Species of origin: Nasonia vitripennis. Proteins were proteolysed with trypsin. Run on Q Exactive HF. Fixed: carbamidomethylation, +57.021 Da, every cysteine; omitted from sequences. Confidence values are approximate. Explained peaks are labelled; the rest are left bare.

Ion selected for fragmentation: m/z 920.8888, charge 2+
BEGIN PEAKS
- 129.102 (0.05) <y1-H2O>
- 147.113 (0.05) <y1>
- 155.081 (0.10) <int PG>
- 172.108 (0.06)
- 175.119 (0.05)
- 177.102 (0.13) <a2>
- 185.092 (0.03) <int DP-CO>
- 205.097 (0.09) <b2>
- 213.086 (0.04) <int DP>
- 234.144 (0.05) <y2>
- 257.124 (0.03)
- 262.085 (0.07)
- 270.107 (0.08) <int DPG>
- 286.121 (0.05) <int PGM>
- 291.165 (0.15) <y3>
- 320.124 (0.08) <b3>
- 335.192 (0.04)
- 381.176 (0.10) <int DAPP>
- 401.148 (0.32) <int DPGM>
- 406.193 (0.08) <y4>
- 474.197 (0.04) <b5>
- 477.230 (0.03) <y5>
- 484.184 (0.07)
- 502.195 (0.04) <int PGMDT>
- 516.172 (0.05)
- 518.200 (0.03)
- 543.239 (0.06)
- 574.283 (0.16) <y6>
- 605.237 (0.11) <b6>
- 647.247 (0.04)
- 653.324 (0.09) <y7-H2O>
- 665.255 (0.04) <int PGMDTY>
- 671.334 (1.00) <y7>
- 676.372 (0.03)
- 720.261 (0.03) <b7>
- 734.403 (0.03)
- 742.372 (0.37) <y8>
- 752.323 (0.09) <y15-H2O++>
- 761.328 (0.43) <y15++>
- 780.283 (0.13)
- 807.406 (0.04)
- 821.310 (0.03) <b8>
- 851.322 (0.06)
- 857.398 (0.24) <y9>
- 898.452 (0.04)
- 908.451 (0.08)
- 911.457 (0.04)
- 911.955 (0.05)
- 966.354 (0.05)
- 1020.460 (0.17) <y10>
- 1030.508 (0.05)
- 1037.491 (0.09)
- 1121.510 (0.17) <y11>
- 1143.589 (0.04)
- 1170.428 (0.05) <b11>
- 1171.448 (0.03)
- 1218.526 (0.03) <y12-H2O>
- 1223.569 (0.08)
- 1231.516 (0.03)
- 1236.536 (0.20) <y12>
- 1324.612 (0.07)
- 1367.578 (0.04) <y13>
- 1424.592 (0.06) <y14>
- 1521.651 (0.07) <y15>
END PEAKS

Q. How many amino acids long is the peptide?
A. 18 amino acid residues.

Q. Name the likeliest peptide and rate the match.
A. GFDPGMDTYDAPPADGSK
Confidence: very strong, 99%
Other candidates: none in contention

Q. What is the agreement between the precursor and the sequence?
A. The deviation from the calculated m/z of 920.8883 is +0.5 ppm.

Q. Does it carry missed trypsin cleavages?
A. Zero.

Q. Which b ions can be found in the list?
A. b2, b3, b5, b6, b7, b8 and b11.

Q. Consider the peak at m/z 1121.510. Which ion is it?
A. At m/z 1121.510: y11, corresponding to the last 11 residues (TYDAPPADGSK), charge 1+.